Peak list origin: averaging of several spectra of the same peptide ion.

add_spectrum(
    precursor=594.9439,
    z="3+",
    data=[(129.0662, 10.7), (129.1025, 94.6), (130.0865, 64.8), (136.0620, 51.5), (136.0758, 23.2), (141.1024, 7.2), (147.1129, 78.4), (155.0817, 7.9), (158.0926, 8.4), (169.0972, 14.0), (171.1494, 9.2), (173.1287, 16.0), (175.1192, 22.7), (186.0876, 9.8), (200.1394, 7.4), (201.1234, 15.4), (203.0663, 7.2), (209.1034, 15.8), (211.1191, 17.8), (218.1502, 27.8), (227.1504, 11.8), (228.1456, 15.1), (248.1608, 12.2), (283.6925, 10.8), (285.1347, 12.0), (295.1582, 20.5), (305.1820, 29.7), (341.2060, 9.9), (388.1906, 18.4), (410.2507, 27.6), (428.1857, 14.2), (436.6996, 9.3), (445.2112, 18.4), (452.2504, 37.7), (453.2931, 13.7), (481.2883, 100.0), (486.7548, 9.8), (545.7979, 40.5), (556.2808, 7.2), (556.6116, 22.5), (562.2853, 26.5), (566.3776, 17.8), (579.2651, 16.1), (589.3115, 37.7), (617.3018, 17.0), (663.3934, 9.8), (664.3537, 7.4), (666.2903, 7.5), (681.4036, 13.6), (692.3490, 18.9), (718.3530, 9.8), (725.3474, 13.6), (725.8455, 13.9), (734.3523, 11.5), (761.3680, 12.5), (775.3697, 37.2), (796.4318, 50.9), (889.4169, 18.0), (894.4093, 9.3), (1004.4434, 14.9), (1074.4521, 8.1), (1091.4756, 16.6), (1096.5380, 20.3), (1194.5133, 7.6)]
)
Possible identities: {"ARIS(+79.97)ALSDNGEHFSAK": "very high, 99%"}
Modifications: phosphorylation on S4 | Theoretical neutral mass: 1781.8098 Da | Bonds covered: 12 of 15 | Order not shown by the fragments: A1-R2, I3-A5
Matched peaks: 147.1129 y1; 218.1502 y2; 305.1820 y3; 452.2504 y4; 589.3115 y5; 295.1582 y5^2+; 718.3530 y6; 775.3697 y7; 388.1906 y7^2+; 889.4169 y8; 445.2112 y8^2+; 1004.4434 y9; 1091.4756 y10; 228.1456 b2; 579.2651 b5; 692.3490 b6; 894.4093 b8; 1194.5133 b11; 666.2903 b12^2+; 129.1025 y1-18; 130.0865 y1-17; 200.1394 y2-18; 201.1234 y2-17; 436.6996 y8-17^2+; 1074.4521 y10-17; 211.1191 b2-17; 410.2507 b4-98; 481.2883 b5-98; 681.4036 b7-98; 761.3680 b7-18; 341.2060 b7-98^2+; 796.4318 b8-98; 1096.5380 b11-98; 617.3018 b12-98^2+; 734.3523 b14-98^2+; 664.3537 a6; 562.2853 precursor-98^3+; 203.0663 internal SD; 285.1347 internal HF

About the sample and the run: This sample is of Escherichia coli origin. Tandem mass spectra were obtained by HCD.